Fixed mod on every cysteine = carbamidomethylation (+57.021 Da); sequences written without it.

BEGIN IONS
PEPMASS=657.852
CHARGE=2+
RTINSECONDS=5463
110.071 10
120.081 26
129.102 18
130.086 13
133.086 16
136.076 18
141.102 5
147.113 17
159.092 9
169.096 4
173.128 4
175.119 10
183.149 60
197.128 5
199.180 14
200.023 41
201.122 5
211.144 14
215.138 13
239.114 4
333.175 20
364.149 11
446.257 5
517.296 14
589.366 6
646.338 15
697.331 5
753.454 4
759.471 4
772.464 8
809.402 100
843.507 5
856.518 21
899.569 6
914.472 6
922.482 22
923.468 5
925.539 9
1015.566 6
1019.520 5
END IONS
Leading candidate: [-17.0265]-QLAPIYEALGEK
Probability correct: 99%
PTMs: cyclisation to pyroglutamate on the N-terminus; Formula: C61H95N13O19; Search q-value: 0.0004; Protein's organism: Apis mellifera; Residues whose order the peaks leave open: Q1-P4, G10-E11
Ions assigned: 129.102 -> y1-H2O, 130.086 -> y1-NH3, 136.076 -> immonium Y, 147.113 -> y1, 197.128 -> a2, 333.175 -> y3, 364.149 -> internal YEA, 446.257 -> y4, 517.296 -> y5, 646.338 -> y6, 809.402 -> y7, 922.482 -> y8

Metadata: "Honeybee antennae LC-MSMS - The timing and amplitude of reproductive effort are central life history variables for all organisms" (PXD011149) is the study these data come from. Organism: Apis mellifera. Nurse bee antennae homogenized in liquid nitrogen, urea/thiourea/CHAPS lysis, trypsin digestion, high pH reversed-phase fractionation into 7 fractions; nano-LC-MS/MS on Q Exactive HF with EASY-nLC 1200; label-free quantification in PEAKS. The sample was digested using trypsin.